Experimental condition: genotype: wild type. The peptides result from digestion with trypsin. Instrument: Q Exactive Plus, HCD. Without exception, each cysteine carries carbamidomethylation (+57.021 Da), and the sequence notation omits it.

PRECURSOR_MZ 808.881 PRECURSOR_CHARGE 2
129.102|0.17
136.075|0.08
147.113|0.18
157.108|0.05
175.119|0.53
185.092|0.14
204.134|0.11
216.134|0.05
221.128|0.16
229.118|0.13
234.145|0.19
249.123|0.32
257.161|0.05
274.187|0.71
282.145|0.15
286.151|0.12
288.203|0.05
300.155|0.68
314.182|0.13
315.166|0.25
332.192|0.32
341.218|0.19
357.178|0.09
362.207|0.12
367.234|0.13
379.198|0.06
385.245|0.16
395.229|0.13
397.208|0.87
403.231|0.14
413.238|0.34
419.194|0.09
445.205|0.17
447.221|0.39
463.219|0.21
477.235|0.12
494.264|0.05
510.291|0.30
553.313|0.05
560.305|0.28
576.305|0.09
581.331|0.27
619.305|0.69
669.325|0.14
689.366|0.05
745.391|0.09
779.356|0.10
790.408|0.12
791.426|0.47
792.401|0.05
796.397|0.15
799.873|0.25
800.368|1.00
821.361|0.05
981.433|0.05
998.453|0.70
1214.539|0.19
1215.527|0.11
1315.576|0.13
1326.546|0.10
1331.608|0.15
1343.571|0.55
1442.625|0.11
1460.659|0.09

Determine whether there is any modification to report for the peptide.
Nope.

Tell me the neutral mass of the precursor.
It is 1615.747 Da, since (m/z − 1.00728) × 2 gives that value.

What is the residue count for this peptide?
15 residues.

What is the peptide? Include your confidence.
REGPIGGESDSEEVR 99%

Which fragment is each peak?
mz,ion
800.368,precursor-NH3^2
397.208,EGPI internal
274.187,y2
998.453,b10
619.305,y5
1343.571,b13
175.119,y1
799.873,precursor-H2O^2
1214.539,b12
1331.608,y13
796.397,b8
403.231,y3
229.118,EV internal
1315.576,a13
286.151,b2
1326.546,b13-NH3
1460.659,y14
357.178,IGGE internal
157.108,y1-H2O
981.433,b10-NH3
553.313,b5
257.161,y2-NH3
821.361,y7

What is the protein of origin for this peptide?
Microtubule cross-linking factor 3 (Mtcl3, Q6NZL0), residues 771 to 785.

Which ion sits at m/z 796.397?
Assignment for m/z 796.397: b8, i.e. the first 8 residues (REGPIGGE), charge 1+.

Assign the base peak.
The m/z 800.368 peak is precursor-NH3^2, meaning the whole peptide after loss of ammonia.

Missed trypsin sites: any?
The enzyme failed to cut after R1, giving a count of 1.